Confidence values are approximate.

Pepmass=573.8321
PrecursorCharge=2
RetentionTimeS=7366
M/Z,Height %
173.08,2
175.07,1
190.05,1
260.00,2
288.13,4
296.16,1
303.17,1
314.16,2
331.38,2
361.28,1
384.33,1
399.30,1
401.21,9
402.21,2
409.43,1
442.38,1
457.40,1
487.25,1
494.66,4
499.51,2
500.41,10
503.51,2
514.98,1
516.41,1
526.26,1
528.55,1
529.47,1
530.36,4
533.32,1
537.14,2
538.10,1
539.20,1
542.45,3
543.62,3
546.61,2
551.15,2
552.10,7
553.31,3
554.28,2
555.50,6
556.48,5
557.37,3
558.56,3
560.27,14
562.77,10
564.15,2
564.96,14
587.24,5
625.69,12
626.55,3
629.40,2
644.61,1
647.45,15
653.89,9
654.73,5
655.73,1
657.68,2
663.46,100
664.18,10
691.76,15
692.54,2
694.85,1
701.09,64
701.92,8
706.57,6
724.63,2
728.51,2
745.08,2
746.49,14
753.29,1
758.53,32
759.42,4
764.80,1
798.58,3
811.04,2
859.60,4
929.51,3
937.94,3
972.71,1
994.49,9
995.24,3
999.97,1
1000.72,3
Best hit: [Carbamyl]-MLLVSGTALAK
Conf.: 0.90
Competing matches: -
PTMs: carbamylation on the N-terminus | Calculated mass: 1145.6478 Da | Mass error: +1.6 ppm | Share of listed intensity explained: 21% | Backbone bonds with an ion: 7 of 10 | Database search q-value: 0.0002 | Taxon: Bacillus subtilis
Labelled peaks:
- 288.13: b2
- 314.16: y3-NH3
- 401.21: b3
- 500.41: b4
- 503.51: y5
- 542.45: y6-H2O
- 560.27: y6
- 564.96: precursor-H2O(2+)
- 587.24: b5
- 647.45: y7
- 728.51: y8-H2O
- 746.49: y8
- 798.58: b8-H2O
- 859.60: y9
- 929.51: b9
- 1000.72: b10

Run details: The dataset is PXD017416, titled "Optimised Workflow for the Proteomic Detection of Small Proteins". The sample was taken from Bacillus subtilis subsp. subtilis str. 168. Experimental condition: strain: 168 trp+; material: cells; extract: Lys-C digest; method: LTQ Orbitrap Elite, CID. MS2 fragmentation method: CID. Fragments were measured at unit resolution, so match them within 0.5 m/z.